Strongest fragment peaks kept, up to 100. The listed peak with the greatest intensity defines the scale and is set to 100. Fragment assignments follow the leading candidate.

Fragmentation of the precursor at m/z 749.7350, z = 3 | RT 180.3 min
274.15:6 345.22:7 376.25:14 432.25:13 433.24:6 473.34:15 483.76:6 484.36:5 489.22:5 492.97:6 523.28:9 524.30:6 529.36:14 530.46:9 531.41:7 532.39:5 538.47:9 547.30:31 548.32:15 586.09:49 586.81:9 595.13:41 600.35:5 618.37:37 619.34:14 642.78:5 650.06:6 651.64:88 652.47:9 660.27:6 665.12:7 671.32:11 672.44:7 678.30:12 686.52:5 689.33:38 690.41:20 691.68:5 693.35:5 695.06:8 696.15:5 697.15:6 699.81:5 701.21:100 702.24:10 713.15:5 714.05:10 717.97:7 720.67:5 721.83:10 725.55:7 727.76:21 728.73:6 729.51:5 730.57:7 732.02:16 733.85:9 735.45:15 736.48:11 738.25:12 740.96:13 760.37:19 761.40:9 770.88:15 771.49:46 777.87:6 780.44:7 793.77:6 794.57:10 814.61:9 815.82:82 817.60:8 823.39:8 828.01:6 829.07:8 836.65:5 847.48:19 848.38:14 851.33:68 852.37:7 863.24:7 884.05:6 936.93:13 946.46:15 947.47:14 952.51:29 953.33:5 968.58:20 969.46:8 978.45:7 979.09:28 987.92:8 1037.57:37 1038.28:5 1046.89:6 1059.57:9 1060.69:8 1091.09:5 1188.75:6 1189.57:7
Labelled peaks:
- y2, 274.15
- y3, 345.22
- y4, 432.25
- y5, 547.30
- y6, 618.37
- y7, 689.33
- y8, 760.37
- y9, 847.48
- y10, 946.46
- y11, 1059.57
- y12^2, 586.81
- b10^2, 651.64
- b14^2, 815.82
- b15^2, 851.33
- y6-18, 600.35
- y7-18, 671.32
- b12-18^2, 735.45
- b13-18^2, 770.88
- b11^2 or b5, 701.21
- y5 isotope, 548.32
- y6 isotope, 619.34
- y7 isotope, 690.41
- y8 isotope, 761.40
Peptide call: (+229.16)-TSDPALC(+57.02)TLIVSAAADSAVR
Posterior probability: 99%
PTMs: a TMT 6/10/11-plex tag on the N-terminus and carbamidomethylation on C7
Monoisotopic mass: 2246.1779 Da
Precursor error: +2.3 ppm
Bonds covered: 11 of 19
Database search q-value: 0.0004
Precursor neutral mass: 2246.183 Da
Order not shown by the fragments: T1-T8, V19-R20

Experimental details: The sample analysed here came from Homo sapiens. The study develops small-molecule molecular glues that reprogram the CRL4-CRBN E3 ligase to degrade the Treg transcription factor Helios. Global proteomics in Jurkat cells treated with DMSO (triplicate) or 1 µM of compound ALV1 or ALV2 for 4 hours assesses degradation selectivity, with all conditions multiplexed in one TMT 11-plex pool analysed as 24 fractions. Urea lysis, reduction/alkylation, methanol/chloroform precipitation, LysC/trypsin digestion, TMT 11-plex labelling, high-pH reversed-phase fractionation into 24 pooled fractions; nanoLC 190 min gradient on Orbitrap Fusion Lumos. Sample conditions: run type: fraction series; strain: Jurkat; material: cells; health: T-cell acute lymphoblastic leukemia cell line; time: 4 hours; tmt channels: vehicle (DMSO) x3, ALV1 1 µM, ALV2 1 µM; fraction: 3. The proteins had been digested by trypsin. Run on Orbitrap Fusion Lumos, fragmented with CID. Fragments were measured at unit resolution, so match them within 0.5 m/z.